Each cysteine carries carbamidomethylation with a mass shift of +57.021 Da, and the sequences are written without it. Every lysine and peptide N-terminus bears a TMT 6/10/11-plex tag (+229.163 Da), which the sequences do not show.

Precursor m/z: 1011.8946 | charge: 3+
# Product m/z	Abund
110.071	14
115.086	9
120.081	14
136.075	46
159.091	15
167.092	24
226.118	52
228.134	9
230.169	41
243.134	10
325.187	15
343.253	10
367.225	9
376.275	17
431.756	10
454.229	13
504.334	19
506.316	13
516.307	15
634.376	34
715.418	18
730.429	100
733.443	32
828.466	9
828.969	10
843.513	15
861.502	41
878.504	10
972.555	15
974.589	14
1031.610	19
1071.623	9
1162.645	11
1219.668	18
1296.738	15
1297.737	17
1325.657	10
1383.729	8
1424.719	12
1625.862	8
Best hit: LYQVQLGMGYLELPQVELPEQK
Match probability: 99%
Competing matches: none found
Formula: C134[13C]8H227N29[15N]2O39S
Calculated mass: 3032.6662 Da
Explained intensity: 75%
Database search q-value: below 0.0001
Source protein: Protein flightless-1 (fliI, Q24020)
Position in protein: 734-755
Observed mass: 3032.662 Da
Assigned peaks:
ion	m/z
y1+	376.275
y2+	504.334
y4+	730.429
y5+	843.513
y6+	972.555
y7+	1071.623
y9+	1296.738
b1+	343.253
b2+	506.316
b3+	634.376
b4+	733.443
b5+	861.502
b6+	974.589
b7+	1031.610
b8+	1162.645
b9+	1219.668
PQ internal	226.118
QV internal	228.134
LE internal	243.134
PQV internal	325.187
PQVE internal	454.229
Imm-Y	136.075
cleaved tag	230.169
y9+ 13C	1297.737

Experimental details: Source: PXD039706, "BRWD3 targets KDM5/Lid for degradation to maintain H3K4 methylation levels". Taxon: Drosophila melanogaster. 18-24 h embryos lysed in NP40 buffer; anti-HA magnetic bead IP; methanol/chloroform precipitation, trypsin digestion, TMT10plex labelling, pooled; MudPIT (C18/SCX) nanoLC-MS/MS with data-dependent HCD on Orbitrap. Sample details: material: embryos; time: 18-24 h after egg laying; extract: anti-HA immunoprecipitation; mixed conditions: BRWD3-HA IP and Oregon-R control IP, 3 replicates each. Proteins were digested with trypsin. Spectra were acquired by HCD fragmentation; the instrument was Orbitrap Fusion.